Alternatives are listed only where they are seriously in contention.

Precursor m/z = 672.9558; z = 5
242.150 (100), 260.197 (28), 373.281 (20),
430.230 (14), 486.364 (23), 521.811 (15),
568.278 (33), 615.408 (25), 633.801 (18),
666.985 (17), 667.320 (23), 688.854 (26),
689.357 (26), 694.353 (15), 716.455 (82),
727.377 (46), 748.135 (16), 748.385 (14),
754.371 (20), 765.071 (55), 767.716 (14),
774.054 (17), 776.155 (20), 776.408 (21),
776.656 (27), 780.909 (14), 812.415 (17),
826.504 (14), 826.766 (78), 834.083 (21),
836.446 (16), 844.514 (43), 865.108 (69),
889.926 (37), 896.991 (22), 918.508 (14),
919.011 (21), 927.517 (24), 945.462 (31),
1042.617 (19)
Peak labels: 242.150 = b2 | 260.197 = y2 | 373.281 = y3 | 430.230 = int. KAET | 486.364 = y4 | 521.811 = y9²⁺ | 615.408 = y5 | 688.854 = b12²⁺ | 689.357 = b12²⁺ isotope | 716.455 = y6 | 754.371 = b13²⁺ | 826.504 = y7-H2O | 844.514 = y7 | 918.508 = y17-H2O²⁺ | 919.011 = y17-H2O²⁺ isotope | 927.517 = y17²⁺ | 945.462 = b17²⁺ | 1042.617 = y9
Candidate: LQLGFSHDVIHEMPEGVKAETPTQTEIIIK
Estimated confidence: 90%
Mods: none | Monoisotopic mass: 3359.7435 Da | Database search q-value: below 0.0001 | Source protein: Large ribosomal subunit protein uL6 (rplF, Q0K634) | Protein positions: 105-134 | Order not fixed by the main ion series: L1-Q2, L3-E12, P14-V17, K18-T21, P22-T23, I29-K30

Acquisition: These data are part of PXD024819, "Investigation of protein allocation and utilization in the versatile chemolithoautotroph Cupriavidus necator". The sample under study is from Cupriavidus necator H16. Enzyme: trypsin. Instrument = Q Exactive HF; fragmentation = HCD.